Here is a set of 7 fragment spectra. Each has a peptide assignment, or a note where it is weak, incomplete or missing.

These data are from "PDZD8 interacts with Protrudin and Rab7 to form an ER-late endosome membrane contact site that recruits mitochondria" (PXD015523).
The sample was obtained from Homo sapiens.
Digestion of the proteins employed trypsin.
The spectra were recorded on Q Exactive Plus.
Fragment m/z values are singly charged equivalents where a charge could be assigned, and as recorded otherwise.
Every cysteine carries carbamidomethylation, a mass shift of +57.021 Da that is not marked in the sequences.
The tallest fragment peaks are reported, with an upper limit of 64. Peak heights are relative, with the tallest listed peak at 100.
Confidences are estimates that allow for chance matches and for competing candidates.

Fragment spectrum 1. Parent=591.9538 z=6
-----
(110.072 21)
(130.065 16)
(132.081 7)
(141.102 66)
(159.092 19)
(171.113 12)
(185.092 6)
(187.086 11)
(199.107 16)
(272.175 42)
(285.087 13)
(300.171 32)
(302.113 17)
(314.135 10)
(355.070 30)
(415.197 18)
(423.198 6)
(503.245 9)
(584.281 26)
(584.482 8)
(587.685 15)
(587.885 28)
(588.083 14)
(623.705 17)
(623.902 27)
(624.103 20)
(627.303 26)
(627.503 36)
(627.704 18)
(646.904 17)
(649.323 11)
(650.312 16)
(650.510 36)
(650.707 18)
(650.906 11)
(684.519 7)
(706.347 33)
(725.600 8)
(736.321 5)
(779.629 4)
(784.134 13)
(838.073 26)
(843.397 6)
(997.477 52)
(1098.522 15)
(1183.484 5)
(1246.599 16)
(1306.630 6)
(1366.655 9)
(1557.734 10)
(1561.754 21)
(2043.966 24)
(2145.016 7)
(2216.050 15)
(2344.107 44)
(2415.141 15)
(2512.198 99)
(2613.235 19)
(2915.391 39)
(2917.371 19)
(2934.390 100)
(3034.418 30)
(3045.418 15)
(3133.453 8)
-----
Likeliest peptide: IWDPTPSHTPAGAATPGRGDTPGHATPGHGGATSSAR (strong)
Peak labels: 2934.39 (y_32), 2512.20 (y_28), 997.48 (y_11), 2344.11 (y_26), 272.18 (a_2), 706.35 (y_8), 300.17 (b_2), 838.07 (y_28+++), 584.28 (internal PGRGDT), 2043.97 (y_22), 1561.75 (y_17), 110.07 (imm. H), 2917.37 (y_32-NH3), 2613.24 (y_29), 159.09 (imm. W), 415.20 (b_3), 302.11 (internal WD), 199.11 (internal PT), 2415.14 (y_27), 2216.05 (y_24), 1098.52 (y_12), 171.11 (internal PT-CO), 649.32 (y_7), 1557.73 (y_34-H2O++), 314.14 (internal DPT), 1366.66 (y_30-H2O++), 2145.02 (y_23), 843.40 (y_9), 1306.63 (y_14), 423.20 (internal TPSH), 185.09 (internal PS)

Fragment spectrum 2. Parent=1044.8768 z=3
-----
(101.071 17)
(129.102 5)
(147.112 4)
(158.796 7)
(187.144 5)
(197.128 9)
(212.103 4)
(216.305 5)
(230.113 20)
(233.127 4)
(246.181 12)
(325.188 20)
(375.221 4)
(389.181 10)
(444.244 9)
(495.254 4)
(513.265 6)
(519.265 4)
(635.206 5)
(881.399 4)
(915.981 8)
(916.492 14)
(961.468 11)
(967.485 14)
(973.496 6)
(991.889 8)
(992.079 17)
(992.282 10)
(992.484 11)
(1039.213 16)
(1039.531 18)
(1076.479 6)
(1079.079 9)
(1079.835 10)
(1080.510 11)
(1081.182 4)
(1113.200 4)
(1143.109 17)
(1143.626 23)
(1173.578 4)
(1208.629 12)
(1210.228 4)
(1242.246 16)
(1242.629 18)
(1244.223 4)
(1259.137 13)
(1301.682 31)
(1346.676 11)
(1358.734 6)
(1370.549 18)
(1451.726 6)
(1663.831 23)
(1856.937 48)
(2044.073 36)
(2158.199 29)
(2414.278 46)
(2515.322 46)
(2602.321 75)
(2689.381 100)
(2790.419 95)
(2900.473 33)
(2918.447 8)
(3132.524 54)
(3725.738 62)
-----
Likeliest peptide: LTQTSSTEQLNVLETETEVLNKEAVEVK (very strong)
Peak labels: 2689.38 (y_24), 2790.42 (y_25), 2602.32 (y_23), 2414.28 (y_21), 2515.32 (y_22), 2044.07 (y_18), 2900.47 (y_26-H2O), 1301.68 (y_23++), 230.11 (internal TQ), 325.19 (b_3-H2O), 101.07 (imm. Q), 1143.11 (y_20++), 1039.21 (parent-NH3+++), 916.49 (y_8), 246.18 (y_2), 197.13 (b_2-H2O), 1079.08 (y_19++), 444.24 (b_4), 915.98 (y_16++), 2918.45 (y_26), 513.27 (b_5-H2O), 1358.73 (y_12), 973.50 (y_26+++), 129.10 (y_1-H2O), 187.14 (a_2), 212.10 (internal TQ-H2O), 375.22 (y_3), 147.11 (y_1)

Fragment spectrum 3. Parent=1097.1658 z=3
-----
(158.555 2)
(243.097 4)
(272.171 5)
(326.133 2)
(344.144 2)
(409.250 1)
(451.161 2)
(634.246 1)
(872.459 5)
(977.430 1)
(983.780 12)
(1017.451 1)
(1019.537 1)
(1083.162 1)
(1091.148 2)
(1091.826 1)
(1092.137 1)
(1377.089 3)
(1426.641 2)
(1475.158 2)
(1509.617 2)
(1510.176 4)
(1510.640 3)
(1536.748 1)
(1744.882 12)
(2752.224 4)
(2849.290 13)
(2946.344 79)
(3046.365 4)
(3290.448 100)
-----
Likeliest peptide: [Acetyl]-AETPPPPTAGAESCSEEPARGGEWRPEEPR (weak)
Peak labels: 2946.34 (y_27), 2849.29 (y_26), 272.17 (y_2), 2752.22 (y_25), 243.10 (b_2), 344.14 (b_3), 326.13 (b_3-H2O), 1091.15 (parent-H2O+++), 1536.75 (y_13)

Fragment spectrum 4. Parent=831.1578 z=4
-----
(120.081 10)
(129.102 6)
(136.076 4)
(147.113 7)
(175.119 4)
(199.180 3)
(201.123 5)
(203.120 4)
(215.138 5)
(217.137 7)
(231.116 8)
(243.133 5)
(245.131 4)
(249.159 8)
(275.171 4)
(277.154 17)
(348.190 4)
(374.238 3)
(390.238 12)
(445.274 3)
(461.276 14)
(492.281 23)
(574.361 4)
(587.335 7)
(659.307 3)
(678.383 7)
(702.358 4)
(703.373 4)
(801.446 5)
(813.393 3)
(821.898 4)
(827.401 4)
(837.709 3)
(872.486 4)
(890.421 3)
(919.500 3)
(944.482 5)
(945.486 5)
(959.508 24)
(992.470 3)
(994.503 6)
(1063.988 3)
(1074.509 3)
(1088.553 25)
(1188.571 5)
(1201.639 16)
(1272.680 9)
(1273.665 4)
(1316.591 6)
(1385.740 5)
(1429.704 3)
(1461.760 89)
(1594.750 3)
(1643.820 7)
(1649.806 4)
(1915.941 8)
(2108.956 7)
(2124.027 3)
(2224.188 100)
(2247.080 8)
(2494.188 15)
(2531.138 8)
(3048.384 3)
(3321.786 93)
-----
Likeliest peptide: SSLHRPLDLDTPTSEESSSSFEQLSVPTFK (weak)
Peak labels: 492.28 (y_4), 277.15 (y_2-NH3), 120.08 (imm. F), 2531.14 (b_23), 678.38 (y_6), 147.11 (y_1), 2108.96 (b_20-H2O), 129.10 (y_1-H2O), 1649.81 (b_15), 1063.99 (b_20++)

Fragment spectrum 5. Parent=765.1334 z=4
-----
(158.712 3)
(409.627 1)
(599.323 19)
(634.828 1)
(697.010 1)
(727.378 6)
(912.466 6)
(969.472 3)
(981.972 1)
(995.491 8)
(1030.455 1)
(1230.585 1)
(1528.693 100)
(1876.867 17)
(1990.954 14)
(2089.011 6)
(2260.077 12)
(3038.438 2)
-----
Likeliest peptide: DGGAEAPRESRPAEVPAEGLVNGAGAPGGGGVR (weak)
Peak labels: 599.32 (y_7), 1876.87 (b_19), 2260.08 (b_23), 727.38 (y_9), 2089.01 (b_21), 969.47 (y_12), 697.01 (b_21+++)

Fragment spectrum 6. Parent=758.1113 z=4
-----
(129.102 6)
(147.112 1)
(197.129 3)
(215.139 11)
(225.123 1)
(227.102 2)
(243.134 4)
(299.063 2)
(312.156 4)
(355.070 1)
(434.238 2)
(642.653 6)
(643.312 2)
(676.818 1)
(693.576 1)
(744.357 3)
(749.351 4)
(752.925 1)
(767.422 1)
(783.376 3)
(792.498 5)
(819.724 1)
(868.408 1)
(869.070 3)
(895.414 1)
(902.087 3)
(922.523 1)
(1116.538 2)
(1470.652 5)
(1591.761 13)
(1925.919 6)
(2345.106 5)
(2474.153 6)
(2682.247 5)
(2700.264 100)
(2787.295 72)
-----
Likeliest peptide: EISPEENGPEEVKPVDEMETDLKTTGR (strong)
Peak labels: 2700.26 (y_24), 2787.30 (y_25), 1591.76 (y_14), 215.14 (a_2), 2474.15 (y_22), 2682.25 (y_24-H2O), 2345.11 (y_21), 243.13 (b_2), 312.16 (b_3-H2O), 197.13 (internal PV), 434.24 (y_4), 227.10 (internal PE), 868.41 (y_23+++), 225.12 (b_2-H2O)

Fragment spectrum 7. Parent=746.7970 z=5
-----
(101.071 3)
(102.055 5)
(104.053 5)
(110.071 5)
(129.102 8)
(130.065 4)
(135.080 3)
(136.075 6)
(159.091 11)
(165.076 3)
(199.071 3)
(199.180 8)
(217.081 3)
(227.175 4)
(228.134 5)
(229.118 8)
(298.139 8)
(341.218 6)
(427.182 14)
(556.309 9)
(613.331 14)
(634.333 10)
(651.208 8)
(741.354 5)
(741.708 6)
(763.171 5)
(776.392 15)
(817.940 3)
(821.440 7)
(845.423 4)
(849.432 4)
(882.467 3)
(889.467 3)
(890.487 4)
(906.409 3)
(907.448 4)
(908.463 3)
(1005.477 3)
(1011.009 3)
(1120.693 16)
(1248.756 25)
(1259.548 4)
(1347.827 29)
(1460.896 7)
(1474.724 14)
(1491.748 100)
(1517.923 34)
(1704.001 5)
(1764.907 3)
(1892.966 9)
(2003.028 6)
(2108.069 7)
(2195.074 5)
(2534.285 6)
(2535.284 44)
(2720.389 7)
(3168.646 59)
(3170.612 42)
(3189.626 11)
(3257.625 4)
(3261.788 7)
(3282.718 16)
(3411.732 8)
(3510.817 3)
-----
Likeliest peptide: LLNLSPNNQNSTSHYNAGTWGIVQGQLRPLLAPR (strong)
Peak labels: 1517.92 (y_14), 1347.83 (y_12), 1248.76 (y_11), 1120.69 (y_10), 3189.63 (y_29), 159.09 (imm. W), 199.18 (a_2), 1460.90 (y_13), 136.08 (imm. Y), 341.22 (b_3), 110.07 (imm. H), 1704.00 (y_15), 3257.63 (b_30-NH3), 227.18 (b_2), 1005.48 (b_19-NH3++), 101.07 (imm. Q)